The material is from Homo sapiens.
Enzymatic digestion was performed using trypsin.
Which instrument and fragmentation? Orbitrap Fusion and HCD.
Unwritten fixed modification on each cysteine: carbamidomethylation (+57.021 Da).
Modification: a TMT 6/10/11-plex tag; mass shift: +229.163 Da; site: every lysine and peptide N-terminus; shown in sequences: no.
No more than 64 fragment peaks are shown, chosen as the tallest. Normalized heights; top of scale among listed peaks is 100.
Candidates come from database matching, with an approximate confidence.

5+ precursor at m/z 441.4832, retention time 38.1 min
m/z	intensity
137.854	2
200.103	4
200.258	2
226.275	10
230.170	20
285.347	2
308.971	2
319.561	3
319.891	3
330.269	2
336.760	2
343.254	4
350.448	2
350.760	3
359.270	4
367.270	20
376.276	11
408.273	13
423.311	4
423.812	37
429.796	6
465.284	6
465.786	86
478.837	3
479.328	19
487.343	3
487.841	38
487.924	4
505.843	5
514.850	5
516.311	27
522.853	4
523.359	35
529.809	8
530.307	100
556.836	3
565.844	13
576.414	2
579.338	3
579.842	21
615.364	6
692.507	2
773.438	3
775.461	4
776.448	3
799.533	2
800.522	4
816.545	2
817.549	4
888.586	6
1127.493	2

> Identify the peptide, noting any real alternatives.
LKDDEVAQLKK
Reliability: very strong

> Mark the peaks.
376.276 (y1) | 367.270 (y2^2) | 423.812 (y3^2) | 487.841 (y4^2) | 523.359 (y5^2) | 343.254 (b1) | 350.760 (b2^2) | 408.273 (b3^2) | 465.786 (b4^2) | 530.307 (b5^2) | 579.842 (b6^2) | 615.364 (b7^2) | 479.328 (y4-NH3^2) | 514.850 (y5-NH3^2) | 200.103 (int. AQ) | 230.170 (cleaved tag)

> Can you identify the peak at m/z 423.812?
m/z 423.812 represents y3^2, namely the last 3 residues (LKK), charge 2+.